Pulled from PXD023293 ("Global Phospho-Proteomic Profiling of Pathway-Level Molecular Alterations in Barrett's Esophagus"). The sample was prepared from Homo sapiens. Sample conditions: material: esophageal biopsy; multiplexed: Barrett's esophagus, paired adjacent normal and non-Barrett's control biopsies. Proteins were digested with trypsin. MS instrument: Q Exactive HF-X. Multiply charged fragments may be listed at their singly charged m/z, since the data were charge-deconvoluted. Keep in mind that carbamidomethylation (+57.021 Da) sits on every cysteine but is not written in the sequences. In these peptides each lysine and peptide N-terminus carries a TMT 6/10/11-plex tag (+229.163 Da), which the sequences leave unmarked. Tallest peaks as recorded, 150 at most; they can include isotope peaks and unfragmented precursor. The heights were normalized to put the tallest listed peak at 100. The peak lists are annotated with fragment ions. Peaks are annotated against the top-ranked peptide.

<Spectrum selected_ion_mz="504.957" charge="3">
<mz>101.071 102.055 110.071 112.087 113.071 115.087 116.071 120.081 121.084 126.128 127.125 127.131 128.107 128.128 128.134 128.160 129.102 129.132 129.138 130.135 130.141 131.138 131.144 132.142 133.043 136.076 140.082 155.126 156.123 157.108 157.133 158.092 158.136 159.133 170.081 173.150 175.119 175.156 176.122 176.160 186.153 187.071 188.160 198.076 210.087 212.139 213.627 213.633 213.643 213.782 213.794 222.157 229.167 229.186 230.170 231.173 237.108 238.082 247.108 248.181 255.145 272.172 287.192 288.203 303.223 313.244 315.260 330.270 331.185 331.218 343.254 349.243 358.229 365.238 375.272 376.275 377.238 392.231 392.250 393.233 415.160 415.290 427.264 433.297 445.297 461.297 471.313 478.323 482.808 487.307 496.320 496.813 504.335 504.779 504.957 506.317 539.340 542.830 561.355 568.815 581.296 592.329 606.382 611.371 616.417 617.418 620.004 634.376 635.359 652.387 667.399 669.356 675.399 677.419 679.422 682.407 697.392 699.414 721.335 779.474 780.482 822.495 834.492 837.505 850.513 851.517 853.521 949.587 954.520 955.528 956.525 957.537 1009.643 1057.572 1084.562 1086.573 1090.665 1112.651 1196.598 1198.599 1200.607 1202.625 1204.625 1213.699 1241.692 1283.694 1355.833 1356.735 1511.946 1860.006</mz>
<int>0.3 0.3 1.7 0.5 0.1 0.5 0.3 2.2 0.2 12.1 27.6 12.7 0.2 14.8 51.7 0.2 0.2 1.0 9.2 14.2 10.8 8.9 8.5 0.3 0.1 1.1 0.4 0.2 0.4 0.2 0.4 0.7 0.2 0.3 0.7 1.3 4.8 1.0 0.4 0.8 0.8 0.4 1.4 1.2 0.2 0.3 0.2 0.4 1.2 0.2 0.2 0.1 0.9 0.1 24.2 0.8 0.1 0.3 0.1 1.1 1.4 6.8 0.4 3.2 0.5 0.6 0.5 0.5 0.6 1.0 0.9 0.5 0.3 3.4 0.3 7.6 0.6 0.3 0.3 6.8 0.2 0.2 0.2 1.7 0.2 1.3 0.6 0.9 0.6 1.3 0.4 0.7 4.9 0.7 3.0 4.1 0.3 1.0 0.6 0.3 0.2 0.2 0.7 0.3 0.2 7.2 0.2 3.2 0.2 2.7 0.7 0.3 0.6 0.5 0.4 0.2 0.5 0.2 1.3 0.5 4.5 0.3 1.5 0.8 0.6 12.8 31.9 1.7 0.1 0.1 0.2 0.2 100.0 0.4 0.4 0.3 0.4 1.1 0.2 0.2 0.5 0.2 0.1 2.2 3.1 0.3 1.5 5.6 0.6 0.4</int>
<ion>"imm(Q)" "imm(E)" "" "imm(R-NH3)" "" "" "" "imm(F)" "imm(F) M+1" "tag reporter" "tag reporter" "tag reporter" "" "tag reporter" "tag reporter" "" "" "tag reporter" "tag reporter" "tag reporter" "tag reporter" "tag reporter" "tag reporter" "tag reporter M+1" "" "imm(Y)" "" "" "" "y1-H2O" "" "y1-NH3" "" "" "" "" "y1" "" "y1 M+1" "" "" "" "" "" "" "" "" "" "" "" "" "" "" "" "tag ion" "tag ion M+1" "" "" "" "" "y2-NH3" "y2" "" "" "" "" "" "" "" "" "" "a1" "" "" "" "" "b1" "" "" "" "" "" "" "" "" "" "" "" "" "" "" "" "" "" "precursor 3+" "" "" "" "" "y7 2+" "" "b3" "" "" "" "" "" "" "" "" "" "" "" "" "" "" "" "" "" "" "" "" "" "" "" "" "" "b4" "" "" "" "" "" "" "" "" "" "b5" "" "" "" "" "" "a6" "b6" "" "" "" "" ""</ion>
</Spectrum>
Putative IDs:
1. FQSKYEPR (90%)
Explained intensity: 48%
Backbone bonds with an ion: 6 of 7
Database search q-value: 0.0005
Stretches of unproven order: Q2-S3